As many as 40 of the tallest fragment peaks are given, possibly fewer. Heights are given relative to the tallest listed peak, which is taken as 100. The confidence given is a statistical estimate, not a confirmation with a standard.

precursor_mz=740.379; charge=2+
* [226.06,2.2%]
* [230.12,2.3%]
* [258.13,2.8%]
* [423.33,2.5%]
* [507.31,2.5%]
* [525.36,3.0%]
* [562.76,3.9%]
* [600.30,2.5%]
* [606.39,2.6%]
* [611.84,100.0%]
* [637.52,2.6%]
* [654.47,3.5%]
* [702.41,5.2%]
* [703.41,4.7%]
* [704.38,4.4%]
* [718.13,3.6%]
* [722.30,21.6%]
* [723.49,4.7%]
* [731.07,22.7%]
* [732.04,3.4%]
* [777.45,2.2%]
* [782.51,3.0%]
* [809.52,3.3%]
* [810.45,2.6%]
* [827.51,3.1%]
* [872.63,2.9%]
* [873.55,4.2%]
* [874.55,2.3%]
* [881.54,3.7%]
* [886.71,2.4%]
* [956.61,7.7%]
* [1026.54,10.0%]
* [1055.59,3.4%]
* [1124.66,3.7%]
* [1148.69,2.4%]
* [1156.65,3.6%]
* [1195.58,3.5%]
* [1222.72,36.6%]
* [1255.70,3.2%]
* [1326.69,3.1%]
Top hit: [Carbamidomethyl]-AEPVGC[Carbamidomethyl]TATILYK
Posterior probability: 65%
Could also be: AE[Carbamidomethyl]PVGC[Carbamidomethyl]TATILYK (prob. 25%)
The site of the modification is ambiguous.
Observed mass: 1478.743 Da
Peaks accounted for under the best match: {"y_11++": 611.84, "y_11": 1222.72, "precursor-H2O++": 731.07, "y_9": 1026.54, "y_7": 809.52, "b_2": 258.13, "y_5": 637.52, "y_3": 423.33, "a_2": 230.12}

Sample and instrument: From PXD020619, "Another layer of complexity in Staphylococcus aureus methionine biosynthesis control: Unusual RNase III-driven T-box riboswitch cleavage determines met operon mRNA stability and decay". The sample under study is from Staphylococcus aureus subsp. aureus str. Newman. Recorded for this sample: strain: Newman; material: cells; medium: chemically defined medium without methionine; treatment: methionine addition after methionine deprivation; dose: 10 mM methionine. The sample was digested using trypsin. Expect fragment mass errors of up to 0.5 m/z.